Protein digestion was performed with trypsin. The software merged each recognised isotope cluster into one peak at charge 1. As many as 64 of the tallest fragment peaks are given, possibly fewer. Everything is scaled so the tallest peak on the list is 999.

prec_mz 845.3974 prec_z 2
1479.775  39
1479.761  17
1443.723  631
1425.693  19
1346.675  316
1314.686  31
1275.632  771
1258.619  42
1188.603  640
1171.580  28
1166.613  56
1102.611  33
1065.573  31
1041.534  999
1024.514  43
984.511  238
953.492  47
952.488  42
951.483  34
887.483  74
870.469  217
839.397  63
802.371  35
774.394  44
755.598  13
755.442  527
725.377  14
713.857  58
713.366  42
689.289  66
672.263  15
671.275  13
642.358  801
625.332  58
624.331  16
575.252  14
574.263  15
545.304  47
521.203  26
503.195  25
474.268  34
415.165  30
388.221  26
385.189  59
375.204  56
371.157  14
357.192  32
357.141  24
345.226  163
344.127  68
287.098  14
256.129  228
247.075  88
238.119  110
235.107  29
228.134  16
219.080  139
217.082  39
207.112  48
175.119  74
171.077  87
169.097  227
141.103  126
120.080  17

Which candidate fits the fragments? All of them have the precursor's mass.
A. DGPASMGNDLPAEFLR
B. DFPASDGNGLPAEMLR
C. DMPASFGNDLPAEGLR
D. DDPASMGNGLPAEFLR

DMPASFGNDLPAEGLR (C). A count of matched b and y ions gives 1 for A, 1 for B, 16 for C and 1 for D.

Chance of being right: 99%
Explained peaks:
mz,ion
175.119,y1
345.226,y3
474.268,y4
545.304,y5
642.358,y6
755.442,y7
870.469,y8
984.511,y9
1041.534,y10
1188.603,y11
1275.632,y12
1346.675,y13
1443.723,y14
247.075,b2
344.127,b3
415.165,b4
625.332,y6-NH3
1024.514,y10-NH3
1171.580,y11-NH3
1258.619,y12-NH3
713.366,y14-H2O++
713.857,y14-NH3++
219.080,a2
141.103,PA-CO internal
169.097,PA internal
207.112,SF-CO internal
235.107,SF internal
238.119,PAS-H2O internal
256.129,PAS internal
287.098,GND internal
574.263,PASFGN internal
120.080,immonium F